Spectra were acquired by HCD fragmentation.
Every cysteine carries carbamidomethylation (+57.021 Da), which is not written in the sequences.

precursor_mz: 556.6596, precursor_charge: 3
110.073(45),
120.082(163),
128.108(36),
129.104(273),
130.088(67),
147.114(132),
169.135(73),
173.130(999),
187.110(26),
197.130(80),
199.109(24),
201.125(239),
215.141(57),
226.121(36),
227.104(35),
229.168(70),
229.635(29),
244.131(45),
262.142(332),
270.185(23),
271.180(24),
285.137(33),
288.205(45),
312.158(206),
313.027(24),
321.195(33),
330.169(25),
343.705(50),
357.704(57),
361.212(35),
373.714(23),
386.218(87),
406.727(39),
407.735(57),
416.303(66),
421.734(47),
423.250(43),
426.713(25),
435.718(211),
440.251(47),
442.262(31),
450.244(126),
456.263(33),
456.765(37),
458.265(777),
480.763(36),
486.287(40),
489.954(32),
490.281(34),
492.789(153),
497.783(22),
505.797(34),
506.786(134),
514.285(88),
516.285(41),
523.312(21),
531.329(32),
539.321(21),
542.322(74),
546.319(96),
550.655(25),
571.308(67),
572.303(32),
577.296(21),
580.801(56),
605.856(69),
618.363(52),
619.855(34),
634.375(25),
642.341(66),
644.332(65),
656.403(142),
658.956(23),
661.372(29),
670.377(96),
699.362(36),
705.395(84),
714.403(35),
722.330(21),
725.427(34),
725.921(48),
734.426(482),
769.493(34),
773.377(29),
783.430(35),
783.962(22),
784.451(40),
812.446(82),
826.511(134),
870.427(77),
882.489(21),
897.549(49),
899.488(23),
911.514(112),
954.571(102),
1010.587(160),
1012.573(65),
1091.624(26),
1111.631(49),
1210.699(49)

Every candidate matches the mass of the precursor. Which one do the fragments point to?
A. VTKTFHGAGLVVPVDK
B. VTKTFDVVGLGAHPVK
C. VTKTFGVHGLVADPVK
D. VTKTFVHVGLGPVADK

A, VTKTFHGAGLVVPVDK. Matched fragment ions of the b and y series: 27 for A, 7 for B, 11 for C and 9 for D.

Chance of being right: 99%
Annotation:
110.073 → immonium H
120.082 → immonium F
129.104 → y1-H2O
130.088 → y1-NH3
147.114 → y1
169.135 → int(VP-CO)
173.130 → a2
197.130 → int(VP)
201.125 → b2
229.635 → y4^2
244.131 → y2-H2O
262.142 → y2
270.185 → int(GLV)
285.137 → int(FH)
312.158 → int(PVD)
357.704 → b6^2
361.212 → y3
386.218 → b7^2
421.734 → b8^2
440.251 → y4-H2O
450.244 → b9^2
458.265 → y4
489.954 → y14^3
497.783 → b10-H2O^2
506.786 → b10^2
514.285 → int(KTFH)
539.321 → y5-H2O
546.319 → y11^2
550.655 → parent-H2O^3
605.856 → b12^2
619.855 → y12^2
656.403 → y6
661.372 → y13-H2O^2
670.377 → y13^2
714.403 → b6
725.427 → y14-H2O^2
725.921 → y14-NH3^2
734.426 → y14^2
769.493 → y7
826.511 → y8
897.549 → y9
899.488 → b9
954.571 → y10
1012.573 → b10
1091.624 → y11
1111.631 → b11
1210.699 → b12